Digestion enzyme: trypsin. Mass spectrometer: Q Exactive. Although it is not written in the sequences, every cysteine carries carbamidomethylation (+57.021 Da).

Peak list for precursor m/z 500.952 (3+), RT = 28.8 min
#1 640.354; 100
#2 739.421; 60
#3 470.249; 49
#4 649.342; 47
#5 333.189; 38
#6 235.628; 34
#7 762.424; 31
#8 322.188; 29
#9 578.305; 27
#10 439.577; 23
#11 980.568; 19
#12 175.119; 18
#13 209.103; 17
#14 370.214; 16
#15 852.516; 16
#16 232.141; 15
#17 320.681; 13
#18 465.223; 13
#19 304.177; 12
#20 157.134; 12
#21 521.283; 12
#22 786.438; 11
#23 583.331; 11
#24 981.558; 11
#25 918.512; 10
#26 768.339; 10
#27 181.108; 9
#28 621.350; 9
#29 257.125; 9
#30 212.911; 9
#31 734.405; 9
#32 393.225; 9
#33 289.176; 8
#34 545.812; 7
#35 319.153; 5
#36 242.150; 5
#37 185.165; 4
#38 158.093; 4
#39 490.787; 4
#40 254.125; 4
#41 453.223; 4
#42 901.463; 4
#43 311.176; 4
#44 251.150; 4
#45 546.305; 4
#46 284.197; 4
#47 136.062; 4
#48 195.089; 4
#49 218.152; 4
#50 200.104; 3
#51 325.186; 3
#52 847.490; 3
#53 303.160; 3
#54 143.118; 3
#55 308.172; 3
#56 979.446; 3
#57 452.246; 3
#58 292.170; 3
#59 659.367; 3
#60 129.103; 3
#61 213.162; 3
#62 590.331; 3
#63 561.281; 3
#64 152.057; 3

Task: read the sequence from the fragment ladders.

The 3+ precursor at m/z 500.952 corresponds to a neutral mass of 1499.834 Da.

y ions in order from the C-terminus, measured from water plus a proton (19.018):
y1 175.119: +156.101 = R
y3 333.189: +158.070 = possibly A + S, or G + T
y4 470.249: +137.060 = H
y5 583.331: +113.082 = L/I
y6 640.354: +57.023 = G
y7 739.421: +99.067 = V
y ion 980.568: +241.147 = possibly L/I + Q
The gap from the last y ion to the whole peptide (MH+) is 520.27, which corresponds to an unread stretch

b ladder, read from the N-terminal end, beginning with a proton (1.007):
b ion 322.188: +321.181 = an unread stretch
b ion 393.225: +71.037 = A
b ion 521.283: +128.058 = Q
b ion 578.305: +57.022 = G
b ion 649.342: +71.037 = A
b ion 762.424: +113.082 = L/I
b ion 918.512: +156.088 = possibly R, or G + V

From these steps alone: <321.181>AQGALVGLH<158.070>R. L stands for leucine or isoleucine, which have the same mass.

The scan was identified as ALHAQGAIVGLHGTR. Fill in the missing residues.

321.181: ALH, 321.180 by calculation
158.070: GT, 158.069 by calculation
Total: 1499.832 Da calculated, 1499.834 Da from the precursor.

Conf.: near certain, 99%
Peaks accounted for:
640.354	y6
739.421	y7
470.249	y4
649.342	b7
333.189	y3
235.628	y4²⁺
762.424	b8
322.188	b3
578.305	b6
439.577	y13³⁺
980.568	y10
175.119	y1
209.103	HA internal
370.214	y7²⁺
320.681	y6²⁺
304.177	b3-H2O
157.134	a2
521.283	b5
583.331	y5
918.512	b10
181.108	HA-CO internal
621.350	a7
257.125	AQG internal
393.225	b4
545.812	y11-H2O²⁺
242.150	GAI internal
185.165	IV-CO internal
158.093	y1-NH3
490.787	y10²⁺
453.223	y4-NH3
251.150	LH internal
546.305	y11-NH3²⁺
284.197	AIV internal
195.089	HG internal
200.104	AQ internal
308.172	GLH internal
292.170	y5²⁺
213.162	IV internal
590.331	y12²⁺
561.281	b6-NH3